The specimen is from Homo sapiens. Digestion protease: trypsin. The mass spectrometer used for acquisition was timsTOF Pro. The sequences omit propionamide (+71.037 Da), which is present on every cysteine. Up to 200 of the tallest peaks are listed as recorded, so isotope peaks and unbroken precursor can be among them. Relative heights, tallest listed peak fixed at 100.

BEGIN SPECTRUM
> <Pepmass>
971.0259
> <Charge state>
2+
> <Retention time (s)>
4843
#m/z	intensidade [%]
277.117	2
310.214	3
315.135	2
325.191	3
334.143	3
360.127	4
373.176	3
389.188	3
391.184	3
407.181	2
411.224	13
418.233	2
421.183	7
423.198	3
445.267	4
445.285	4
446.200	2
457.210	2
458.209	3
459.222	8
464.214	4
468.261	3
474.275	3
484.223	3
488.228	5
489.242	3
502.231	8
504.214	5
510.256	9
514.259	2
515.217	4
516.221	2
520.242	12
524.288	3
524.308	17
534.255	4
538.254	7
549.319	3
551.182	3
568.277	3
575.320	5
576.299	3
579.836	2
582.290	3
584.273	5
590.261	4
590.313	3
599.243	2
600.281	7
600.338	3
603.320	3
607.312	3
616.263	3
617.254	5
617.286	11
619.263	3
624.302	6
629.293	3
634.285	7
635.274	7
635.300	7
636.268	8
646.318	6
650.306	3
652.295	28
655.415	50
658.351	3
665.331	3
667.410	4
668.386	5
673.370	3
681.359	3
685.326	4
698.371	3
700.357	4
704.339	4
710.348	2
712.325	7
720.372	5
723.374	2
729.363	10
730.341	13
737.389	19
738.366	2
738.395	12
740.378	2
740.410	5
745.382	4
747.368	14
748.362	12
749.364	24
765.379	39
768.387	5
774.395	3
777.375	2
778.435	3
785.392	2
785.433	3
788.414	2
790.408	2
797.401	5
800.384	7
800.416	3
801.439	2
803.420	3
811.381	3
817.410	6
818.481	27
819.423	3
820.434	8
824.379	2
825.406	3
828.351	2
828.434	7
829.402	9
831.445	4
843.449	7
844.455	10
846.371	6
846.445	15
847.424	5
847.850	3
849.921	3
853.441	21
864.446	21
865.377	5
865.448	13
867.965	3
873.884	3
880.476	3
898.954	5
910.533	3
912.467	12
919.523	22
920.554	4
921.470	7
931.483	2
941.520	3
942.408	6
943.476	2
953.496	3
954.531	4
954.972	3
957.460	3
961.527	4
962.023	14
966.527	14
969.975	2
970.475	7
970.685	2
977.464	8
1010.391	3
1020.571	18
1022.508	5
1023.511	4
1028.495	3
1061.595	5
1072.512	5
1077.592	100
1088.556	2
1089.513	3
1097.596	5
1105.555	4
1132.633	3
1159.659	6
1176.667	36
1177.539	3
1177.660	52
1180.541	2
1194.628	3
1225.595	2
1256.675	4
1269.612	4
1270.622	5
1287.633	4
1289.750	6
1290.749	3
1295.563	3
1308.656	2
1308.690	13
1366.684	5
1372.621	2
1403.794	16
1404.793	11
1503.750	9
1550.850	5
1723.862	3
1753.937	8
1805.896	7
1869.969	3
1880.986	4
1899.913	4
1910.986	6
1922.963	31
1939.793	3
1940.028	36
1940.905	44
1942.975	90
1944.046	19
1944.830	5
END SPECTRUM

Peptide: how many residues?
18 residues in total.

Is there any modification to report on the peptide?
No modifications to list.

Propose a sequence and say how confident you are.
TSTTFNIVGTTYPINLAK (99%)

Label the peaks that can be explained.
- b4-H2O, 373.176
- b4, 391.184
- y4, 445.285
- internal TTFN, 464.214
- internal FNIV, 474.275
- a5, 510.256
- b5-H2O, 520.242
- b5, 538.254
- y11-H2O²⁺, 579.836
- a6, 624.302
- b6-H2O, 634.285
- b6-NH3, 635.274
- b6, 652.295
- y6, 655.415
- a7, 737.389
- a7 iso1, 738.395
- b7-H2O, 747.368
- b7-NH3, 748.362
- b7, 765.379
- y7, 818.481
- b8-H2O, 846.445
- b8-NH3, 847.424
- b8, 864.446
- b8 iso1, 865.448
- y16-H2O²⁺, 867.965
- y8, 919.523
- b9, 921.470
- prec-H2O²⁺, 962.023
- y9, 1020.571
- b10, 1022.508
- b10 iso1, 1023.511
- y10, 1077.592
- b11-H2O, 1105.555
- y11, 1176.667
- y11 iso1, 1177.660
- b12-NH3, 1269.612
- b12-NH3 iso1, 1270.622
- y12, 1289.750
- y12 iso1, 1290.749
- y13, 1403.794
- y13 iso1, 1404.793
- y14, 1550.850
Apparently also in the isolation window: FEGSTLNDLLNSQIYTK, charge 2, m/z 972.00; its peaks: b2 277.117, b3 334.143, y3 411.224, y4 524.308, b6 635.300, y7 853.441, y8 966.527, b9 977.464, y11 1308.690